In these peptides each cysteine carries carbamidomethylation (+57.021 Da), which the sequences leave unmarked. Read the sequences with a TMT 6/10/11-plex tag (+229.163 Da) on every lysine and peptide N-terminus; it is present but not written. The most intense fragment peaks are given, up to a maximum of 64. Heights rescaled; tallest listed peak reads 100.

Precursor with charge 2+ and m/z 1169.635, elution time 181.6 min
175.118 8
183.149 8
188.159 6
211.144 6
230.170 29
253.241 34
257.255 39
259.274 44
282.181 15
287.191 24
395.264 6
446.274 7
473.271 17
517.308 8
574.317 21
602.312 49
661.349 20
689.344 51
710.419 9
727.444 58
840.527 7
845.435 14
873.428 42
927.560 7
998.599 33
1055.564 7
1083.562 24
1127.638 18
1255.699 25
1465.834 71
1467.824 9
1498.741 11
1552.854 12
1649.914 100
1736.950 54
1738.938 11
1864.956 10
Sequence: GWESPSPIQEASIPIALTGR
Reliability: 99%
Formula: C102[13C]4H169N26[15N]O32; Theoretical neutral mass: 2337.2532 Da; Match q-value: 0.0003; Protein's organism: Mytilus galloprovincialis
Annotated peaks:
m/z 175.118: y1
m/z 183.149: internal PI-CO
m/z 211.144: internal PI
m/z 230.170: intact tag
m/z 282.181: internal PIA
m/z 287.191: b1
m/z 395.264: internal IPIA
m/z 446.274: y4
m/z 473.271: b2
m/z 517.308: y5
m/z 574.317: a3
m/z 602.312: b3
m/z 661.349: a4
m/z 689.344: b4
m/z 710.419: y7-NH3
m/z 727.444: y7
m/z 840.527: y8
m/z 845.435: a6
m/z 873.428: b6
m/z 927.560: y9
m/z 998.599: y10
m/z 1055.564: a8
m/z 1083.562: b8
m/z 1127.638: y11
m/z 1255.699: y12
m/z 1465.834: y14
m/z 1498.741: b12
m/z 1552.854: y15
m/z 1649.914: y16
m/z 1736.950: y17

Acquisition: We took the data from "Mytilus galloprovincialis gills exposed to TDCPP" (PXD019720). The sample was obtained from Mytilus galloprovincialis. Conditions of this sample: run type: fraction series; material: gills; mixed conditions: control, solvent control (acetone) and TDCPP 10 µg/L at 7 and 28 days; extract: high pH reversed-phase peptide fraction; fraction: fraction 5. The peptides result from digestion with trypsin. Instrument for these spectra: LTQ Orbitrap Elite.